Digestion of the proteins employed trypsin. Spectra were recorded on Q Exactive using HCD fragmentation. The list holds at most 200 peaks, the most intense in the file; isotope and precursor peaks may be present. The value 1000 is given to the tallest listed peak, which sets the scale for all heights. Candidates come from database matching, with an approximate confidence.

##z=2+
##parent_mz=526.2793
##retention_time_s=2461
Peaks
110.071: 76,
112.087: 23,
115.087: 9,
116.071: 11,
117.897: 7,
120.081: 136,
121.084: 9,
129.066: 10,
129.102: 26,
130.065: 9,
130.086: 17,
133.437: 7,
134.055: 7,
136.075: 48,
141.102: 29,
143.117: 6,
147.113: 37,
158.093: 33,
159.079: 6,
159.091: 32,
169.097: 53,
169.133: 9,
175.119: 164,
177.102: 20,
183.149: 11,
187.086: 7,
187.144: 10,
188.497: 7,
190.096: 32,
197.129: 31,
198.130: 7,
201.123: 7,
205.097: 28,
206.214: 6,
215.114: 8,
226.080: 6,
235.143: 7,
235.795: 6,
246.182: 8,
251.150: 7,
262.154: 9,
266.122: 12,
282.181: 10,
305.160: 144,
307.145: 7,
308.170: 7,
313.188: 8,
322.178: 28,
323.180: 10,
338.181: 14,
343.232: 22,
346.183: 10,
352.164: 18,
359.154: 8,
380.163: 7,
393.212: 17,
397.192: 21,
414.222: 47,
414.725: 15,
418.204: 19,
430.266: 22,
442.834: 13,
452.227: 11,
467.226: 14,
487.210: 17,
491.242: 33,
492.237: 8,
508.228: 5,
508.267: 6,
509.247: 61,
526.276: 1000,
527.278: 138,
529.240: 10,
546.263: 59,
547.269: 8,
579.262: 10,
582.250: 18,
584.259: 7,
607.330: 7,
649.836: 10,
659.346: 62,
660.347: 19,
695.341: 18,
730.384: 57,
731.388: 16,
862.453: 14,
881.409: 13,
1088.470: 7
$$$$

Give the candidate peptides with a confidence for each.
[Gln->pyro-Glu]-QIPALQQDR [99%]

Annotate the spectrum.
imm. R-NH3 = 112.087 | y1-NH3 = 158.093 | y1 = 175.119 | a2 = 197.129 | a2 isotope = 198.130 | IPA internal = 282.181 | ALQ internal = 313.188 | b3 = 322.178 | b3 isotope = 323.180 | b4 = 393.212 | y7 2+ = 414.222 | y7 2+ isotope = 414.725 | y3 = 418.204 | precursor 2+ = 526.276 | y4-NH3 = 529.240 | y4 = 546.263 | y4 isotope = 547.269 | y5 = 659.346 | y5 isotope = 660.347 | y6 = 730.384 | y6 isotope = 731.388

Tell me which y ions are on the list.
y1, y3, y4, y5, y6 and y7.